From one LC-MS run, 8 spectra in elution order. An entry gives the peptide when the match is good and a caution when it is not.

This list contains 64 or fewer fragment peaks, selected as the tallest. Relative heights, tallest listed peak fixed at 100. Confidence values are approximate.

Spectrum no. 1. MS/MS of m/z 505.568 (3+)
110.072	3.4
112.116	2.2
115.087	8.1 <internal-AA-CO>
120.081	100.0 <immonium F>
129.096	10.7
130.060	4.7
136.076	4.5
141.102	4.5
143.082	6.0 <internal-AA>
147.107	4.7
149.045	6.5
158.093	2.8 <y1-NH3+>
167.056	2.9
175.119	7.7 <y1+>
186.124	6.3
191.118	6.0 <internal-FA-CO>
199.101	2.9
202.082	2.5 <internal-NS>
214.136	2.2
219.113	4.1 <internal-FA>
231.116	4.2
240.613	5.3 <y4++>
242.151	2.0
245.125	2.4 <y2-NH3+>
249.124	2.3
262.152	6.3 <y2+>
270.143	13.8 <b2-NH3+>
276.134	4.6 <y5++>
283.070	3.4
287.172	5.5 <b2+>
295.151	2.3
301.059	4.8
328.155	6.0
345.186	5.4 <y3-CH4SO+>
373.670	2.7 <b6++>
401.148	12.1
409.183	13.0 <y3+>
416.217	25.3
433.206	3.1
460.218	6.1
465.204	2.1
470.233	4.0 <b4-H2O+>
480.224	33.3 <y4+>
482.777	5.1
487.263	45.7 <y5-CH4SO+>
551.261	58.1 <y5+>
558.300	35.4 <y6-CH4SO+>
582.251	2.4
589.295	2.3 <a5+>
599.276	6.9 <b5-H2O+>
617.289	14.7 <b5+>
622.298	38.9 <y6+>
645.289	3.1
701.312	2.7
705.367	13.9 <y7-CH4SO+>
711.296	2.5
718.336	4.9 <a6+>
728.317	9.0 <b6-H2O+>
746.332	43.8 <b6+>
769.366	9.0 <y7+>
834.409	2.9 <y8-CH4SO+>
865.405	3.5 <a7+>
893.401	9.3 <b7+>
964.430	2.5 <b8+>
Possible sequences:
  TK[+57.0215]NSEEFAAAM[+15.9949]SR	50%
  [+57.0215]-TKNSEEFAAAM[+15.9949]SR	25%

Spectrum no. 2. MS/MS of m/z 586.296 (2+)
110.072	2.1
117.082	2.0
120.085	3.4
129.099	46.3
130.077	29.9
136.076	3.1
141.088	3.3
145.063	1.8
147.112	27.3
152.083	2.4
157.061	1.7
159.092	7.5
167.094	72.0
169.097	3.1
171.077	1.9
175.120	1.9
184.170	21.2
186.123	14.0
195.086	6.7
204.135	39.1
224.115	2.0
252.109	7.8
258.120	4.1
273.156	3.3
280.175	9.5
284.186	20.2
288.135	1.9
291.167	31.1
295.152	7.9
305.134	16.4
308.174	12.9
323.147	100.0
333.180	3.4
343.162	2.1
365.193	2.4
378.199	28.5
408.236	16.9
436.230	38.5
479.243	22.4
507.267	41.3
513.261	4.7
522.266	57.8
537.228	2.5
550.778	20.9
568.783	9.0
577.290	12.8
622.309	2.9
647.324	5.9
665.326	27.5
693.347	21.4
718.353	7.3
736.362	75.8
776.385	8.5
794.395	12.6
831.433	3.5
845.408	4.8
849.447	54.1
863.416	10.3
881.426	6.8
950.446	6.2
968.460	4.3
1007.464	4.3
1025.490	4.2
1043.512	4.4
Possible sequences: unassigned

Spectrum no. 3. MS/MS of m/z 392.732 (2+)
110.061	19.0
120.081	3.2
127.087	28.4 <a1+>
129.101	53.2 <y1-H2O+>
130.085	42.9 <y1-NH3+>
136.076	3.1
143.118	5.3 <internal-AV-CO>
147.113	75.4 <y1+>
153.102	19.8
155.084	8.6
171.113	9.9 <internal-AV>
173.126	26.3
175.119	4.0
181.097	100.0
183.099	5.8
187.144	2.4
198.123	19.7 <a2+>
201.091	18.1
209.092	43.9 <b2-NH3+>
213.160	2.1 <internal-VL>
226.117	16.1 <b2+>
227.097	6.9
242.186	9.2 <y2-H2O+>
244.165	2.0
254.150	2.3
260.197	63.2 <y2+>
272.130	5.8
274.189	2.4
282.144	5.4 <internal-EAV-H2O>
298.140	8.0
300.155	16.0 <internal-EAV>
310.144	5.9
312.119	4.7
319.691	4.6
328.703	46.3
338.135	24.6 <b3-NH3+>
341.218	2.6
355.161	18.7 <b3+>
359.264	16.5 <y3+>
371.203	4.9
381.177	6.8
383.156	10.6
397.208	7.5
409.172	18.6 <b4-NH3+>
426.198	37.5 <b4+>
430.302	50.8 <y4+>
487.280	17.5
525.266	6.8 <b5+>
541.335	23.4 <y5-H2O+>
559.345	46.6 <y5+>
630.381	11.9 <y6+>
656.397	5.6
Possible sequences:
  [+26.0157]-QAEAVLK	90%
Calculated mass: 783.4491 Da; Cleavages seen: 6 of 6; Order not shown by the fragments: none

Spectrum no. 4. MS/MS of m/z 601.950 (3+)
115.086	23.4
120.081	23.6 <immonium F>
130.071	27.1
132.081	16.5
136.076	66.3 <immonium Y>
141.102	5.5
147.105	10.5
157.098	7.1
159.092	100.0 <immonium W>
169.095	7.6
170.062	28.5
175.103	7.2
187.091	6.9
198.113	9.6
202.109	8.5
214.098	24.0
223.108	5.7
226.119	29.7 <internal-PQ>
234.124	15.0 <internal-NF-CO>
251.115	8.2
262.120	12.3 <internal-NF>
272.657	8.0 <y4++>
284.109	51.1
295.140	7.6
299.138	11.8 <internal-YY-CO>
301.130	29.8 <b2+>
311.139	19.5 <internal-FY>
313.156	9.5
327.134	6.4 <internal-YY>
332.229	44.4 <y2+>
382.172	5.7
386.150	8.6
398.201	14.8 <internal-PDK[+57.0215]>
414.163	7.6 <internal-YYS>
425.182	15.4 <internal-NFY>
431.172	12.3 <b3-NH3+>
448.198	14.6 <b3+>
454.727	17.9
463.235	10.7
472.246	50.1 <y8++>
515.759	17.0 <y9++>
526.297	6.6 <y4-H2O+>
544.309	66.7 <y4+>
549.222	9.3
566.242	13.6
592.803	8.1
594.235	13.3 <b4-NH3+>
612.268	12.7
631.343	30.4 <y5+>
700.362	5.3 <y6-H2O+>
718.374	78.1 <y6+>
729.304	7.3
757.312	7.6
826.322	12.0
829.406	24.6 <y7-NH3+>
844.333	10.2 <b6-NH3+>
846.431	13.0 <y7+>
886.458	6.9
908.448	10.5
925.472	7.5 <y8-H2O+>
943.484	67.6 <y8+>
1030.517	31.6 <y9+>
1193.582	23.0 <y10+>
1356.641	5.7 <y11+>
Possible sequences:
  WNFYYSPQSSPDK[+57.0215]K	60%
  WNFYYSPQSSPDKK[+57.0215]	15%

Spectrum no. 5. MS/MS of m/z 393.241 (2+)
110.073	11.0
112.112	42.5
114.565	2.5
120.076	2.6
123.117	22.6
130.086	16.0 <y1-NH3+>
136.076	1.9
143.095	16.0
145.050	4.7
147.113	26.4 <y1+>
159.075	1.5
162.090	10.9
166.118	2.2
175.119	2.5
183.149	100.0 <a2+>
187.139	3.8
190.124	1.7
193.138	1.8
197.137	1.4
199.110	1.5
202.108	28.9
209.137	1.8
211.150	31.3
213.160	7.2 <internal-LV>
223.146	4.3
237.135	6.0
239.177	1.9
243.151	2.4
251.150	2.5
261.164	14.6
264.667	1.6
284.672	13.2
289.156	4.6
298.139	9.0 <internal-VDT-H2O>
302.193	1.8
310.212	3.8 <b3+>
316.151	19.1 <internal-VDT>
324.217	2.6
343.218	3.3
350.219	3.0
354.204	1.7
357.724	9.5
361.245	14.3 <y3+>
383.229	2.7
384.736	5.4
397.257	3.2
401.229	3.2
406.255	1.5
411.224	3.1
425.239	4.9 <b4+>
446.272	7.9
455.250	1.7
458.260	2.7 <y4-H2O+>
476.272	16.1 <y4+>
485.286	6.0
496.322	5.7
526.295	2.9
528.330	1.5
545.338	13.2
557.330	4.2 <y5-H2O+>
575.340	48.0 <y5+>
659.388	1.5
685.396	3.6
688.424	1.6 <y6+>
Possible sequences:
  [+26.0157]-ALVDTLK	85%
Calculated mass: 784.4695 Da; Cleavages seen: 5 of 6; Order not shown by the fragments: T5-L6

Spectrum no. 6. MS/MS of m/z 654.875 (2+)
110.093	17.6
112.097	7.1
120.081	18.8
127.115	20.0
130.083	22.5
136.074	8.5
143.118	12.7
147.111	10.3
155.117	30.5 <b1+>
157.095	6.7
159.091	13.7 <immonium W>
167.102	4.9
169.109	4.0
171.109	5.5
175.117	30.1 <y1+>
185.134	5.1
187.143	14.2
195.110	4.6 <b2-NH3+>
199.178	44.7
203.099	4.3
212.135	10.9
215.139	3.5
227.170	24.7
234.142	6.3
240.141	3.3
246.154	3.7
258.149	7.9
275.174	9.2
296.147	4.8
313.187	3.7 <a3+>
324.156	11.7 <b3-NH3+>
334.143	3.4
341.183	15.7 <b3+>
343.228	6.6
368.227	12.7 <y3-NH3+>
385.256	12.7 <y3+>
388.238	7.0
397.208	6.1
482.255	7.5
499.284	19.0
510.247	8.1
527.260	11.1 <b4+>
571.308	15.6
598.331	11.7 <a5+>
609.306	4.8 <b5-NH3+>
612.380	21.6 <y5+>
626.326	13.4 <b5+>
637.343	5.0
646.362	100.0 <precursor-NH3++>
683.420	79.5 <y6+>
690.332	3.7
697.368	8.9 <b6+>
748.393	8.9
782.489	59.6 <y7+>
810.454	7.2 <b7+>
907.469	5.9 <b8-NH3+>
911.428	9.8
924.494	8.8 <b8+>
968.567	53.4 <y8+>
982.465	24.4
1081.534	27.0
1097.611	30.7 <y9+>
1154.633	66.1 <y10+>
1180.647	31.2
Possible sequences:
  [+26.0157]-KGEWVALNPLR	90%
Calculated mass: 1307.7350 Da; Cleavages seen: 9 of 10; Order not shown by the fragments: P9-L10

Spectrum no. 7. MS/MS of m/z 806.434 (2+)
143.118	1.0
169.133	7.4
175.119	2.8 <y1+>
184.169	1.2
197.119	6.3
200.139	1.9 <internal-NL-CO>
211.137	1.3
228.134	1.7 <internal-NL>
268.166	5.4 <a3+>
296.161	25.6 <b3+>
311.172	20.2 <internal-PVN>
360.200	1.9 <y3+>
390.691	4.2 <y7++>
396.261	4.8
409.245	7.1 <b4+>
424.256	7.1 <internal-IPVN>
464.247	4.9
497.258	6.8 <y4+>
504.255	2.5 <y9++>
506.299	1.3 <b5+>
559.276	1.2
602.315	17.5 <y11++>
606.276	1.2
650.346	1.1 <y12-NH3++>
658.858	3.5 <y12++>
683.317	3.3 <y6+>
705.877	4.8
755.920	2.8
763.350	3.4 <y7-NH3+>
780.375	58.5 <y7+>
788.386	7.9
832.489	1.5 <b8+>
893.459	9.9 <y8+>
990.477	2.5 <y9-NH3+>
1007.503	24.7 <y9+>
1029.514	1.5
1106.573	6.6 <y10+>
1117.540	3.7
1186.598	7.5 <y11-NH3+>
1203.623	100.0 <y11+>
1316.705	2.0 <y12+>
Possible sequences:
  VD[-18.0106]VIPVNLPGEHGQR	85%
Calculated mass: 1610.8529 Da; Cleavages seen: 10 of 14; Order not shown by the fragments: V1-V3, G10-E11, G13-Q14

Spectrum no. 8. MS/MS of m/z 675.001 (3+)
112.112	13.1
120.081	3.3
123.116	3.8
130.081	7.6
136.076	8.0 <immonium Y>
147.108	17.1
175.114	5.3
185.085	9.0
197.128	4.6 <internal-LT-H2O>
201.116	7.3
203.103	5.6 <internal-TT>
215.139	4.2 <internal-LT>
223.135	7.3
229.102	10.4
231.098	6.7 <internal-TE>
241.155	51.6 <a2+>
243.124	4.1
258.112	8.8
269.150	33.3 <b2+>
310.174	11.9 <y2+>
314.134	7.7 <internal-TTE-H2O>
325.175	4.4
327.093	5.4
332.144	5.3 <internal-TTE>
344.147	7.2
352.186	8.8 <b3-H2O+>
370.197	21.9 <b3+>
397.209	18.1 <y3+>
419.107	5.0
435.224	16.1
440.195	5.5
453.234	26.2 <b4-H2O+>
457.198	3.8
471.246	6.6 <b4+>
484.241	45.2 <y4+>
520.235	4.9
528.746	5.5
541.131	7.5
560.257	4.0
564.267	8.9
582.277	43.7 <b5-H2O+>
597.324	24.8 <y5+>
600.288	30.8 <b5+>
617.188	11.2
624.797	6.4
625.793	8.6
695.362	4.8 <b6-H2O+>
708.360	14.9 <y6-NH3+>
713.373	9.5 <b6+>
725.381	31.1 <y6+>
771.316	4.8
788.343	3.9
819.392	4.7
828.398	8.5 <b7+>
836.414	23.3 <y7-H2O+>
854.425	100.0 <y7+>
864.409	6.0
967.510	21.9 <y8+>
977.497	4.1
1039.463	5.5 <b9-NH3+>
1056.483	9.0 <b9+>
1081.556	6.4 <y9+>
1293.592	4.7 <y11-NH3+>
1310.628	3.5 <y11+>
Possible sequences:
  [+26.0157]-ELTTEIDNNIEQISSYK	85%
Calculated mass: 2021.9793 Da; Cleavages seen: 14 of 16; Order not shown by the fragments: E1-L2, Y16-K17

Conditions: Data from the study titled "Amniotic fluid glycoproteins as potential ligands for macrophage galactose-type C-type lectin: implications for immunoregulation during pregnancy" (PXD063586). The sample was obtained from Homo sapiens. Sample details: material: amniotic fluid. The protease used was trypsin. The instrument used was Orbitrap Exploris 480.